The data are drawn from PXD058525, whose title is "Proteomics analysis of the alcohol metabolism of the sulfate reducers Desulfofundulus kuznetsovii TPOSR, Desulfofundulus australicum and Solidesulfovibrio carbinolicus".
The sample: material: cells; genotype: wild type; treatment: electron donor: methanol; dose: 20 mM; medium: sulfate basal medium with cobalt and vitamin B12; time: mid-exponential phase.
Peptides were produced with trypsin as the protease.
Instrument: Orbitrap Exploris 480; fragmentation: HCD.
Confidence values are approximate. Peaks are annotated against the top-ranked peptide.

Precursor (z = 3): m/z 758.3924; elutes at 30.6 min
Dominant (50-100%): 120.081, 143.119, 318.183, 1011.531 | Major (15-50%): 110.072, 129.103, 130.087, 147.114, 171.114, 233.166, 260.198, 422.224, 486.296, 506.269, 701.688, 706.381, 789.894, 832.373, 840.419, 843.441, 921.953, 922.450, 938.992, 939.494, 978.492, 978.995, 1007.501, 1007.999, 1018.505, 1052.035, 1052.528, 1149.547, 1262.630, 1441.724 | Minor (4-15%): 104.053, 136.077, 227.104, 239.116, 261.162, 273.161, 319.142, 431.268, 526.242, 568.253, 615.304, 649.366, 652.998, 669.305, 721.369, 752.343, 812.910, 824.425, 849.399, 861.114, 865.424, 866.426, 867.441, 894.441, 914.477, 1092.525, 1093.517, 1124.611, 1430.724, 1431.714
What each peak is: y1 147.114; y2 260.198; y4 486.296; y5 649.366; y6 706.381; y7 843.441; y7++ 422.224; y8 914.477; y9 1011.531; y9++ 506.269; y10 1124.611; y13 1441.724; y13++ 721.369; y14++ 789.894; y15++ 840.419; y16++ 921.953; y17++ 978.492; y18++ 1052.035; y18+++ 701.688; b2 171.114; b3 318.183; b4 431.268; b9 1018.505; b10 1149.547; b11 1262.630; b13 1430.724; b15++ 812.910; b16++ 894.441; y1-H2O 129.103; y1-NH3 130.087; a2 143.119; int. PE 227.104; int. IF-CO 233.166; int. TH 239.116; int. IF 261.162; int. PAHGY 526.242; imm(M) 104.053; imm(H) 110.072; imm(F) 120.081; imm(Y) 136.077; y16++ iso1 922.450; y17++ iso1 978.995; y18++ iso1 1052.528
Best candidate: GIFIYTHGEMLPAHGYPELK
Match probability: 0.99
PTMs: none
Matched intensity: 82%
Backbone bonds with an ion: 16 of 19
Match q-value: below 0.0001
Protein: Hydroxylamine reductase (hcp, A0A4P6I3Q1)
Residues: 255-274
Precursor neutral mass: 2272.155 Da
Order not fixed by the main ion series: G1-I2, G8-E9, P17-E18